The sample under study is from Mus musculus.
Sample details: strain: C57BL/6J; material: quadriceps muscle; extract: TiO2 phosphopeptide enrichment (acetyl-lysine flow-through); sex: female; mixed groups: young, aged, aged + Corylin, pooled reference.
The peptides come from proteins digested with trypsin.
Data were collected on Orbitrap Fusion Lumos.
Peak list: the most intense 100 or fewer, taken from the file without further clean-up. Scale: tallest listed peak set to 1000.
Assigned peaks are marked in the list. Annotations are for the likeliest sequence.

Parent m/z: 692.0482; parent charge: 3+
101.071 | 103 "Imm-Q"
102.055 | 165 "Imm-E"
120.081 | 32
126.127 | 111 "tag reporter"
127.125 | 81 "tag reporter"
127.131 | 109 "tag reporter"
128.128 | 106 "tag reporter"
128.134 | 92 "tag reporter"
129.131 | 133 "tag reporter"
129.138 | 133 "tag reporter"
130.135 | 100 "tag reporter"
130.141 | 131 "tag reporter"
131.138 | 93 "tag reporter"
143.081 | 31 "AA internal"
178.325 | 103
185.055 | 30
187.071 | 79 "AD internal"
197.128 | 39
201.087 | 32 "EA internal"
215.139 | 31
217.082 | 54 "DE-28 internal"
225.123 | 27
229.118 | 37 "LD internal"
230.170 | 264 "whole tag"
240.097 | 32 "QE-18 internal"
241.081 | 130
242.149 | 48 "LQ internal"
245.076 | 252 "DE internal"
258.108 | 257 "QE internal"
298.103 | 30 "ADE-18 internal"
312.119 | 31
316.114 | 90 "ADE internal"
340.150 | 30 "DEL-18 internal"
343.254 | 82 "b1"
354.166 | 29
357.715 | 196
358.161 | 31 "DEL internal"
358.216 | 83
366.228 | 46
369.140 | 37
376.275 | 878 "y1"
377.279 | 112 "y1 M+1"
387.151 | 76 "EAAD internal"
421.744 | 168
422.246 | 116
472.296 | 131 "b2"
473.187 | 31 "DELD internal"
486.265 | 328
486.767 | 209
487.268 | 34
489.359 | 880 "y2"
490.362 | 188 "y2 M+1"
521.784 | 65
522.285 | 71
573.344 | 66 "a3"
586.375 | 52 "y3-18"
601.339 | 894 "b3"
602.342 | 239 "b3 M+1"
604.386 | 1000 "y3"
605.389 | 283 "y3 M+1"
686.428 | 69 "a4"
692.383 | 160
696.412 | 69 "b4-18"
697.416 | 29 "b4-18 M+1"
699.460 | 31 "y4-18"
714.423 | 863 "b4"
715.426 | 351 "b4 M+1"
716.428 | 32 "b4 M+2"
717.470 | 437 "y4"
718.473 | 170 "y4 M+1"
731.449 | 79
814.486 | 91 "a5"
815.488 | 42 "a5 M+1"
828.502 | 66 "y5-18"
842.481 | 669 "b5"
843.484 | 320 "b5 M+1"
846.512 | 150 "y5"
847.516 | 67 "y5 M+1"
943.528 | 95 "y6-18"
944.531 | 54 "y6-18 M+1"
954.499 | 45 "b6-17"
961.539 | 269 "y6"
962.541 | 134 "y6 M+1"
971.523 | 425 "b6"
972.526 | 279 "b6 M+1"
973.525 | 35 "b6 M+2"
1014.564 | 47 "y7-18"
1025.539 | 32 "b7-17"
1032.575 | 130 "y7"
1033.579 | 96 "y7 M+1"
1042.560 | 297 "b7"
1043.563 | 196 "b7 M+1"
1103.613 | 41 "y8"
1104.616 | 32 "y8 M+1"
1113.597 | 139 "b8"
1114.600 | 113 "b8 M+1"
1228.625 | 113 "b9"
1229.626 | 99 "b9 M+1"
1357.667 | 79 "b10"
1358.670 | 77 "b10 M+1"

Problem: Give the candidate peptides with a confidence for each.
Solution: [TMT6plex]-LQ[Deamidated]ELQEAADELDLK[TMT6plex], probability 99%